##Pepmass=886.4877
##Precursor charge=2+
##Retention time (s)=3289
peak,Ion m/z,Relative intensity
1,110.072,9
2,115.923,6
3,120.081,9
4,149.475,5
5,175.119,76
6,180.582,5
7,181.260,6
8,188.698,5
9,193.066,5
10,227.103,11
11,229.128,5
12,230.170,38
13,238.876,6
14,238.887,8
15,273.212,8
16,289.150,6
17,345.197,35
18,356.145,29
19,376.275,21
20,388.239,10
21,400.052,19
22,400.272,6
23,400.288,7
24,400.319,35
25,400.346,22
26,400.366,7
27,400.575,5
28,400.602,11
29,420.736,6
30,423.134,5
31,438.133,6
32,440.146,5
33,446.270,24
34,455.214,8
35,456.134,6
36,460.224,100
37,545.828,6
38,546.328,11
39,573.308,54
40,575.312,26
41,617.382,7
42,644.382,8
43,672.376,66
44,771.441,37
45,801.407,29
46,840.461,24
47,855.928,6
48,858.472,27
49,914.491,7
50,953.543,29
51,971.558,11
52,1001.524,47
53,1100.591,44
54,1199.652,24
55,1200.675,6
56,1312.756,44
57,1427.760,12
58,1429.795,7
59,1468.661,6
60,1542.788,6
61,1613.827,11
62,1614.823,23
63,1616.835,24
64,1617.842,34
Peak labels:
  175.119 y1
  446.270 y4
  575.312 y5
  801.407 y7
  914.491 y8
  1001.524 y9
  1100.591 y10
  1199.652 y11
  1312.756 y12
  1427.760 y13
  345.197 b1
  460.224 b2
  573.308 b3
  672.376 b4
  771.441 b5
  858.472 b6
  971.558 b7
  229.128 y2-17
  840.461 b6-18
  953.543 b7-18
  644.382 a4
  227.103 PE internal
  356.145 PEE internal
  455.214 PEEV internal
  230.170 cleaved tag
Candidate peptides:
1. [+229.1629]-DDLVVSLPEEVTAR | confident, 99%
Formula: C74[13C]4H131N18[15N]O27
Mass error: +2.4 ppm
Bonds covered: 10 of 13
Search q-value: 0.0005
Neutral mass: 1770.961 Da
Residues the ladder does not order: P8-E9, V11-A13

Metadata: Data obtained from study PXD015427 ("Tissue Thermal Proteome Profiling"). Sample species: Rattus norvegicus. Heated tissue or blood lysates processed with modified SP3, trypsin digestion, TMT10 labelling; shotgun LC-MS/MS on Q Exactive and Orbitrap Fusion Lumos. The peptides result from digestion with trypsin. Fragmentation was carried out by HCD.